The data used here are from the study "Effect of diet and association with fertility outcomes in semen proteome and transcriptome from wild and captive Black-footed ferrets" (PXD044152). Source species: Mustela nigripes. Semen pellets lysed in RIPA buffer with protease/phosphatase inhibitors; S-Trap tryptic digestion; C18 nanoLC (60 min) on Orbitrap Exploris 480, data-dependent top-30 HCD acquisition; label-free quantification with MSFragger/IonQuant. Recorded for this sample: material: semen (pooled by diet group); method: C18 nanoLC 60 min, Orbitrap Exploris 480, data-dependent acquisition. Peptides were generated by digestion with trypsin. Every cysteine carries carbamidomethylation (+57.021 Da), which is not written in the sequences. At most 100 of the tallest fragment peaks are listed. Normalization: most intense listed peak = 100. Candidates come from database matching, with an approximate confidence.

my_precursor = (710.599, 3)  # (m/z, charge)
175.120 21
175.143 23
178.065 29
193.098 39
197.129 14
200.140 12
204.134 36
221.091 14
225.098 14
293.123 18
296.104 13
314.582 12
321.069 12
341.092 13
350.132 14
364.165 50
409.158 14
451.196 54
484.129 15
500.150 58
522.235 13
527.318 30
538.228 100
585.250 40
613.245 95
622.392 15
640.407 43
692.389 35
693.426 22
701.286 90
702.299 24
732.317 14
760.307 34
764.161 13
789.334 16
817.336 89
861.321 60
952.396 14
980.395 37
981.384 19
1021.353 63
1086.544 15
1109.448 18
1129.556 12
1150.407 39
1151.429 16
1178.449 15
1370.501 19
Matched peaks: GY-CO internal 193.098; y2 204.134; GY internal 221.091; b2 225.098; CC internal 321.069; GYE internal 350.132; y3 364.165; y4 451.196; CCY internal 484.129; b4 500.150; y5 538.228; b5 613.245; y6 701.286; a6 732.317; b6 760.307; a7 789.334; b7 817.336; y7 861.321; a8 952.396; b8 980.395; y8 1021.353; b9 1109.448; y9 1150.407
Best hit: HSDCIFGYECCYSSCGK (0.99)
PTMs: only the fixed ones; Elemental formula: C87H124N24O31S4; Share of listed intensity explained: 66%; Backbone bonds with an ion: 13 of 16; Order not fixed by the main ion series: H1-S2, D3-C4, G16-K17